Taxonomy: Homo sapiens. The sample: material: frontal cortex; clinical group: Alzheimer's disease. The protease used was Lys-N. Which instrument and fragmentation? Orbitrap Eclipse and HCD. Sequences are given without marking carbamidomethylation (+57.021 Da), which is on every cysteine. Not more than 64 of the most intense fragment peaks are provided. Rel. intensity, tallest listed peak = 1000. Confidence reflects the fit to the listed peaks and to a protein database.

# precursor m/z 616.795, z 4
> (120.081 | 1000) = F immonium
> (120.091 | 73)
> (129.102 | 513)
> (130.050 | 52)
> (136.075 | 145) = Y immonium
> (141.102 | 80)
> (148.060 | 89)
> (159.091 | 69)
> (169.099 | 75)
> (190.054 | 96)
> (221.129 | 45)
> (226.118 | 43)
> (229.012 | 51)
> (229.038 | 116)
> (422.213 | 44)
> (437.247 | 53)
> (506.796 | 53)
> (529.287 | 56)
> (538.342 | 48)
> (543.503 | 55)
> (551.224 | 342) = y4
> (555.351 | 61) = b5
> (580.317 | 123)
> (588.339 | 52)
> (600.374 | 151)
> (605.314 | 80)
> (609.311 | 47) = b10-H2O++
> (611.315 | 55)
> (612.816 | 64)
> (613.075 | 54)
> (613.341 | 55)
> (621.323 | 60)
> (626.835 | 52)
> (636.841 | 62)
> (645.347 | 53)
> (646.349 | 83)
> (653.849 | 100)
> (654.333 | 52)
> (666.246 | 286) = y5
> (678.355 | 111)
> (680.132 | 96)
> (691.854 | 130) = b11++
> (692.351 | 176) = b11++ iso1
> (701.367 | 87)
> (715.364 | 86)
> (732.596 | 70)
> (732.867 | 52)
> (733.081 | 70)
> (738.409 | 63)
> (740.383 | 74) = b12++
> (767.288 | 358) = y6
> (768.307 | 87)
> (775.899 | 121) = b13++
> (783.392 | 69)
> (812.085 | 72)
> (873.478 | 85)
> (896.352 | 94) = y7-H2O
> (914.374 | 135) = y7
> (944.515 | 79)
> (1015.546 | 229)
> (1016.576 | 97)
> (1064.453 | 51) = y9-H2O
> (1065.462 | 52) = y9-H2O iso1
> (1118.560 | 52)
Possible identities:
  KLALEKYEEMFPAFTDSREC - good
Modifications: only the fixed ones | Elemental formula: C109H166N26O35S2 | Theoretical neutral mass: 2463.1450 Da | Explained intensity: 43% | Bond coverage: 7 of 19 | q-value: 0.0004 | Measured neutral mass: 2463.151 Da | Order not fixed by the main ion series: K1-E5, K6-F11, S17-C20